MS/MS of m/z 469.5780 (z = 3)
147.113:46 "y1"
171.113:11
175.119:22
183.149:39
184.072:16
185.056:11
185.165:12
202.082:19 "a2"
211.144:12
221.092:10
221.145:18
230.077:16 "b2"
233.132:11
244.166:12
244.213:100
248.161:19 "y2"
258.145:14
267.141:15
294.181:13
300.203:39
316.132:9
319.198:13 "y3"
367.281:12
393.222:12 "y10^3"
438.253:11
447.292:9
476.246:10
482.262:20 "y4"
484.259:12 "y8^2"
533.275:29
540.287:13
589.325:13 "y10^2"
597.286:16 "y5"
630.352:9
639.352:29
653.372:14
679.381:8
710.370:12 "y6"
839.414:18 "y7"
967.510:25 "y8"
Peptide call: NDPIKELDYATK
Confidence: near certain, 99%
Bonds covered: 9 of 11 | From protein: Beta-hexosaminidase subunit beta (HEXB, Q86M34) | Organism: Entamoeba histolytica | Measured neutral mass: 1405.712 Da | Residues the ladder does not order: N1-D2, P3-I4

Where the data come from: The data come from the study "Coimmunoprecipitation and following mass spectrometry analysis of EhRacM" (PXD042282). This one is from Entamoeba histolytica HM-1:IMSS. Conditions of this sample: strain: HM-1:IMSS; material: trophozoites; genotype: HA-EhRacM overexpression; treatment: DSP crosslinking; medium: BIS medium; extract: anti-HA co-immunoprecipitation eluate. Enzyme used for proteolysis: trypsin. The experiment used Orbitrap Fusion Lumos as its mass spectrometer.